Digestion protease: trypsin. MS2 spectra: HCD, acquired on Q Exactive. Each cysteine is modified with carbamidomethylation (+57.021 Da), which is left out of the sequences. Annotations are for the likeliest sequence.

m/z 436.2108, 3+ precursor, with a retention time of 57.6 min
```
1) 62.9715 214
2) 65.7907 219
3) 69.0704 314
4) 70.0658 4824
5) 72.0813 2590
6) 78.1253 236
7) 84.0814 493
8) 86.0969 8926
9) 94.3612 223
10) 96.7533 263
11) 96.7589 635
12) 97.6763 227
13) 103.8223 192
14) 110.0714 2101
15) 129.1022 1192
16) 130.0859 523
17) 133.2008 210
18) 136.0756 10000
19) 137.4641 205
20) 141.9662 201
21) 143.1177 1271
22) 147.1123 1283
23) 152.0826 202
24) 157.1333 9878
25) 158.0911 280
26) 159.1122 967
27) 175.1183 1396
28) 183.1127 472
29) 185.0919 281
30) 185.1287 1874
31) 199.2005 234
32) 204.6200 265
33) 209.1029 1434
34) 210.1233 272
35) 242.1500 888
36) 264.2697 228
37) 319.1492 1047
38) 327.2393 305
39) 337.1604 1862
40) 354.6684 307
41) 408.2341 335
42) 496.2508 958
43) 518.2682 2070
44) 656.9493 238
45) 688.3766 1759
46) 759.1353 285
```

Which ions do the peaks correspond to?
- y_1 +R, 175.1183
- y_4 +GTY, 496.2508
- y_6++ +PD, 354.6684
- b_2 +HA, 209.1029
- b_3 +Q, 337.1604
- y_1-NH3, 158.0911
- b_3-H2O, 319.1492
- immonium P, 70.0658
- immonium V, 72.0813
- immonium H, 110.0714
- immonium Y, 136.0756

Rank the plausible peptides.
{"HAQVYPDGTYR": 0.95}

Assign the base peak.
m/z 136.0756: immonium Y, the immonium ion of tyrosine.

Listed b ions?
b2 and b3.

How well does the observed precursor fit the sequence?
The calculated m/z is 436.2107, so the error is +0.3 ppm.